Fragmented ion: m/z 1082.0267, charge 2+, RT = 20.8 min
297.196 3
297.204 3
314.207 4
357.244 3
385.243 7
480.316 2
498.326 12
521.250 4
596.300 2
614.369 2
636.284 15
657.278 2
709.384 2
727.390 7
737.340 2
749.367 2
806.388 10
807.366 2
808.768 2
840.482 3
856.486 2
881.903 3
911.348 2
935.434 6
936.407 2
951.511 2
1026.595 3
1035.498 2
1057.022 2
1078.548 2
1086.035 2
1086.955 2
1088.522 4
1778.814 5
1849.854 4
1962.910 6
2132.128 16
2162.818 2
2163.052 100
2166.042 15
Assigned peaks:
- 521.250: y5
- 636.284: y6
- 749.367: y7
- 806.388: y8
- 935.434: y9
- 1778.814: y16
- 1849.854: y17
- 1962.910: y18
- 314.207: b3
- 385.243: b4
- 498.326: b5
- 727.390: b7
- 840.482: b8
- 480.316: b5-H2O
- 709.384: b7-H2O
- 951.511: b9-H2O
- 2163.052: precursor
Possible peptides:
#1 ISLAINDIEC[+57.0215]VEGIDSETGK | 0.99
Molecular formula: C90H151N23O36S
Calculated monoisotopic mass: 2162.0413 Da
Mass error: -1.1 ppm
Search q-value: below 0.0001
Protein's organism: Saccharomyces cerevisiae
Observed mass: 2162.039 Da

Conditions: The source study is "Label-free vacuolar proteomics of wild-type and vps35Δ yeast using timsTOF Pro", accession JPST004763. Organism of origin: Saccharomyces cerevisiae. Experimental condition: strain: BY4741; material: isolated vacuoles; genotype: vps35 deletion; time: stationary phase. Cleavage enzyme: trypsin. Spectrometer: timsTOF Pro.